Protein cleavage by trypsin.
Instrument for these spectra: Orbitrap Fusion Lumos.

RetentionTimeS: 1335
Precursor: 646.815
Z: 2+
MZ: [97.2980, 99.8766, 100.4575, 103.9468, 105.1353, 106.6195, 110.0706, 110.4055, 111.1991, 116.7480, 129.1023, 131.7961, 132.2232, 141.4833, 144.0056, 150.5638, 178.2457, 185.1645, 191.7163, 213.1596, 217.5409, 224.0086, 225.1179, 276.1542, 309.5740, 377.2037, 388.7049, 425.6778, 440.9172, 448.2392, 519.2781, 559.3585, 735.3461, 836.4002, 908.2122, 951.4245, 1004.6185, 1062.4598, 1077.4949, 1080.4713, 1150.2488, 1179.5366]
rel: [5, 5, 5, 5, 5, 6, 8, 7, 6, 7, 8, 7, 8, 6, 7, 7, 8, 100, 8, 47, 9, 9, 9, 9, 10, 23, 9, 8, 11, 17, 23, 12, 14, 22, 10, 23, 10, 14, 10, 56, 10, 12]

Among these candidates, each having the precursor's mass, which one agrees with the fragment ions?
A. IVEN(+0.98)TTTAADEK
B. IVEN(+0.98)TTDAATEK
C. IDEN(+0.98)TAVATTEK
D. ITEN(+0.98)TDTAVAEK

B
Matched b and y ions per candidate: 7 for A, 10 for B, 3 for C and 2 for D.

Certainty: 99%
Fragment matches: 276.1542: y2, 377.2037: y3, 448.2392: y4, 519.2781: y5, 735.3461: y7, 836.4002: y8, 951.4245: y9, 1080.4713: y10, 1179.5366: y11, 213.1596: b2, 129.1023: y1-H2O, 1062.4598: y10-H2O, 185.1645: a2